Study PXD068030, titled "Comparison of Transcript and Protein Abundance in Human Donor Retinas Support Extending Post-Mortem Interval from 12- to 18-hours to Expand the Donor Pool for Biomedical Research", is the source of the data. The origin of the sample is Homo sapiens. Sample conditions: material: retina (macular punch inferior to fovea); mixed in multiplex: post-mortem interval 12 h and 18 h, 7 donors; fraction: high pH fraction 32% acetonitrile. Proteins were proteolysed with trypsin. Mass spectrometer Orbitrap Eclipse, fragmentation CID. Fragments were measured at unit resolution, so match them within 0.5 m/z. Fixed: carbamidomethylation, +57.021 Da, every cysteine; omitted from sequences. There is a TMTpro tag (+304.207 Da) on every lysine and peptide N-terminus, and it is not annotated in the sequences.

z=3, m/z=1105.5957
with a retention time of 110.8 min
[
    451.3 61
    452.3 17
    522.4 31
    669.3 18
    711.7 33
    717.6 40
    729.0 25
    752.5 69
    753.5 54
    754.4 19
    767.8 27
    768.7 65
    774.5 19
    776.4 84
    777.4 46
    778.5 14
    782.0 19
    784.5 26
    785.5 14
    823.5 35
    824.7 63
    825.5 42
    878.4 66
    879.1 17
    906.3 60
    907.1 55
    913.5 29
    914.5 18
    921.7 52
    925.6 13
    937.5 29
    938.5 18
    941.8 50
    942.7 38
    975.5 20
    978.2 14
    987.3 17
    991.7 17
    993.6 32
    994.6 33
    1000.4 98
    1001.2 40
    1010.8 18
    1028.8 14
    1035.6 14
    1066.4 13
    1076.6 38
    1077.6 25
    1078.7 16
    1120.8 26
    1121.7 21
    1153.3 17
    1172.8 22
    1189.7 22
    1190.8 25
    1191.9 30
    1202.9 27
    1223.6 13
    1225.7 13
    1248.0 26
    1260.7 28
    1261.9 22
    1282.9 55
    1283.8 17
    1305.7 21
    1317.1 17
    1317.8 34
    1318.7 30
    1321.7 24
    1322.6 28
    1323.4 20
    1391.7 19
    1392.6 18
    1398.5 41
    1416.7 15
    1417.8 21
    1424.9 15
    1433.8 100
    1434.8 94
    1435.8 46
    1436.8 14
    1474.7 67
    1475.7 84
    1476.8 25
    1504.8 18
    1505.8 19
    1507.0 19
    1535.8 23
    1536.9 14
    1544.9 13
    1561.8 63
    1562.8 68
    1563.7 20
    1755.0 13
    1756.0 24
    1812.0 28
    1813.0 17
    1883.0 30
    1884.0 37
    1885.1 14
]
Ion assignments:
mz,ion
1433.8,y11
1434.8,y11 iso1
776.4,b4
752.5,y4
824.7,b13^2+
451.3,y1
906.3,b14^2+
941.8,b15^2+
777.4,b4 iso1
717.6,y11^2+
823.5,y5
993.6,y7
1505.8,y12 iso1
1504.8,y12
452.3,y1 iso1
1223.6,y9
Match: WDAVPGASGYLILYAPLTEGLAGDEK
Confidence: 90%
Modifications: only the fixed ones | Calculated mass: 3313.7731 Da | Mass error: -2.4 ppm | Explained intensity: 25% | Bonds covered: 9 of 25 | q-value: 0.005 | Measured neutral mass: 3313.765 Da